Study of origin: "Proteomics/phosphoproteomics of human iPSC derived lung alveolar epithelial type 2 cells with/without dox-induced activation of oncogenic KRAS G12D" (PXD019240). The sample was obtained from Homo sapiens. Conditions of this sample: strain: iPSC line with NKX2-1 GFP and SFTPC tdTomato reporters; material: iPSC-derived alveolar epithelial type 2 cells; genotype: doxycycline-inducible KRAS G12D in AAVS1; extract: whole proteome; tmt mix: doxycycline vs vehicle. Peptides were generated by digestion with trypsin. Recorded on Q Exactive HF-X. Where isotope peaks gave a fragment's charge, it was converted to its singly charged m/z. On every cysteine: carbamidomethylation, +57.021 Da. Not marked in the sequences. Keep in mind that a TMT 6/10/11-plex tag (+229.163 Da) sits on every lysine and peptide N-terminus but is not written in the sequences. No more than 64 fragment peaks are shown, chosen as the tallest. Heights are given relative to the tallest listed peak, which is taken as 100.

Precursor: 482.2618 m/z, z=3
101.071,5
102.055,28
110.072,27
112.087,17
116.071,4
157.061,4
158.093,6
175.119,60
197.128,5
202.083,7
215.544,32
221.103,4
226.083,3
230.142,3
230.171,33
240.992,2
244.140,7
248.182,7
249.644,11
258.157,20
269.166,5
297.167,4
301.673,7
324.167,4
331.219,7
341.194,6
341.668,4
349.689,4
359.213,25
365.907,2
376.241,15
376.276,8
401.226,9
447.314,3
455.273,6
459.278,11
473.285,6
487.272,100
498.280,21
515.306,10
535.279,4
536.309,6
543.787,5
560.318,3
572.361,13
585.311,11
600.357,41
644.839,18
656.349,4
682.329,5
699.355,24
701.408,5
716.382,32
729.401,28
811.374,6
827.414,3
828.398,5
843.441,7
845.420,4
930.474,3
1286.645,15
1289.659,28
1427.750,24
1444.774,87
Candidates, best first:
- EQLENSPSRR: 99%
Formula: C56[13C]4H102N19[15N]O21 | Calculated monoisotopic mass: 1443.7633 Da | Mass error: +0.2 ppm | Explained intensity: 72% | Taxon: Homo sapiens | Residues the ladder does not order: P7-S8
Fragment annotation:
immonium Q: 101.071
immonium E: 102.055
immonium R-NH3: 112.087
y1-NH3: 158.093
y1: 175.119
internal NS: 202.083
tag ion: 230.171
internal SR: 244.140
y4-NH3^2: 249.644
y4^2: 258.157
y5^2: 301.673
y2: 331.219
internal PSR: 341.194
y6-H2O^2: 349.689
b1: 359.213
y3-NH3: 401.226
a2: 459.278
b2: 487.272
y4-NH3: 498.280
y4: 515.306
y9-NH3^2: 535.279
y9^2: 543.787
a3: 572.361
y5-NH3: 585.311
b3: 600.357
y6-NH3: 699.355
a4: 701.408
y6: 716.382
b4: 729.401
y7-H2O: 827.414
y7-NH3: 828.398
b5: 843.441
y7: 845.420
b6: 930.474
precursor: 1444.774